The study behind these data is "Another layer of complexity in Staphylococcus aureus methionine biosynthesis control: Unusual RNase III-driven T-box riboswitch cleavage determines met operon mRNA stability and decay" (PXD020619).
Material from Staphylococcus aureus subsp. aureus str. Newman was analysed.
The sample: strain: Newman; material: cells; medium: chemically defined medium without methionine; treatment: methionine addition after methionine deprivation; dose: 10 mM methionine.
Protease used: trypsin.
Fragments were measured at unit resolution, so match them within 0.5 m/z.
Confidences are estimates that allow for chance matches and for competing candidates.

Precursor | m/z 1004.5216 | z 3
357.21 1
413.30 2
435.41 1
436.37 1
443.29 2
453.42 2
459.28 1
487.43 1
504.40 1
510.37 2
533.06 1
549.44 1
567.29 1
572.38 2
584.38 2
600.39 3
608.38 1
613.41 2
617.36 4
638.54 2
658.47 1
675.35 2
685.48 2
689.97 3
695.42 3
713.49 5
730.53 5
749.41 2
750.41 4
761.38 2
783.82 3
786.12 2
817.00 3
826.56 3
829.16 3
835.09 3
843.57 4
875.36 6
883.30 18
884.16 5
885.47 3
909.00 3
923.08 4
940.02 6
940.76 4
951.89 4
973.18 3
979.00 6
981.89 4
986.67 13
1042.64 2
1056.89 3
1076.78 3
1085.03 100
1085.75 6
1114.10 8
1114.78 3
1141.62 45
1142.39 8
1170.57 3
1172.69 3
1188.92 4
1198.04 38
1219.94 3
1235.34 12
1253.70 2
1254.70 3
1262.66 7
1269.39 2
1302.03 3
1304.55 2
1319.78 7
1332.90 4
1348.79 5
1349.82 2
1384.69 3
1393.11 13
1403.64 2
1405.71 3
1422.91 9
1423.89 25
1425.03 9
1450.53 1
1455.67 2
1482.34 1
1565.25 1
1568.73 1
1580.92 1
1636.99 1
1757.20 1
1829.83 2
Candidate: IIFNEIIPDSFAYINEPTQENLER(+10)K(+8) [99%]
Molecular formula: C124[13C]12H209N27[15N]6O43; Calculated monoisotopic mass: 3010.5407 Da; Cleavages seen: 7 of 24; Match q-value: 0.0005; Residues the ladder does not order: P8-D9, S10-K25
Assigned peaks: y16(2+) at 979.00, y18(2+) +PD at 1085.03, y19(2+) +I at 1141.62, y20(2+) +I at 1198.04, y21(2+) +E at 1262.66, y22(2+) +N at 1319.78, y23(2+) +F at 1393.11, b5 at 617.36, b6 +I at 730.53, b7 +I at 843.57, y21-H2O(2+) at 1253.70, b5-NH3 at 600.39, b6-NH3 at 713.49